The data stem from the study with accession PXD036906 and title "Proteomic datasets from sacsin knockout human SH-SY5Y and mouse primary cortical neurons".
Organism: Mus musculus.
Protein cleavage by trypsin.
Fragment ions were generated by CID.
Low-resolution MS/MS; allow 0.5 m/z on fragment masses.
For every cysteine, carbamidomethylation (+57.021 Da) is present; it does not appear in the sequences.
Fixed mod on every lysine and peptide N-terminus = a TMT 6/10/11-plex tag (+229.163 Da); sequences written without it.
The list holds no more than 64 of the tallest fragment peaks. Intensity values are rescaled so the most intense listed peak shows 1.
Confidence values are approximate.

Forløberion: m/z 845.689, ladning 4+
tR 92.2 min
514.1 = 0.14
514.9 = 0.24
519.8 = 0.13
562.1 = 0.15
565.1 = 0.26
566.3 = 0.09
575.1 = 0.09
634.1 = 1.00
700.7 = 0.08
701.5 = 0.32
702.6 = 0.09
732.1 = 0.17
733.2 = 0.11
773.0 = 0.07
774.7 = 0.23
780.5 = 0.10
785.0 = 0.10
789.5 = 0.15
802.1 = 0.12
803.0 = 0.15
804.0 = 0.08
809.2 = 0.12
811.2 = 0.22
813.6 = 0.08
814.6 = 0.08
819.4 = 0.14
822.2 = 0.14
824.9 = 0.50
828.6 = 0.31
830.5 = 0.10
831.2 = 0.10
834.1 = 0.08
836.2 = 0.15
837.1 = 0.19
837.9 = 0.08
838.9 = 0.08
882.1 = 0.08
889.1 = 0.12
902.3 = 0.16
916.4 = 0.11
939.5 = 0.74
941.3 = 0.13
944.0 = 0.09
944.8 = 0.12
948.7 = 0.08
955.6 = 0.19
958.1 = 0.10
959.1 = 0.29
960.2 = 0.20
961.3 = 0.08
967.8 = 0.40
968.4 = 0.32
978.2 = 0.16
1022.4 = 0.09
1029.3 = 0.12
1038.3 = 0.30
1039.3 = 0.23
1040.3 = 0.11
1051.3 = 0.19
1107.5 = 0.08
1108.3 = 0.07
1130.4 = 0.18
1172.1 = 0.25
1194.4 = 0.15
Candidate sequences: {"GYDLRPNSDIQQWLQGLQPLTEAQSHR": "90%"}
Mods: only the fixed ones
Molecular formula: C145[13C]4H232N43[15N]O46
Monoisotopic mass: 3378.7272 Da
Share of listed intensity explained: 15%
Protein's organism: Mus musculus
Neutral mass: 3378.727 Da
Residues whose order the peaks leave open: G1-D3, L4-W13, L14-Q15, G16-L17, T21-R27
Annotation:
y9^2	519.8
b3	565.1
y20-H2O^3	773.0
y14^2	789.5
y7	828.6
y8	941.3
b15^2	1022.4
y9	1038.3
y9 isotope	1039.3
b17^2	1107.5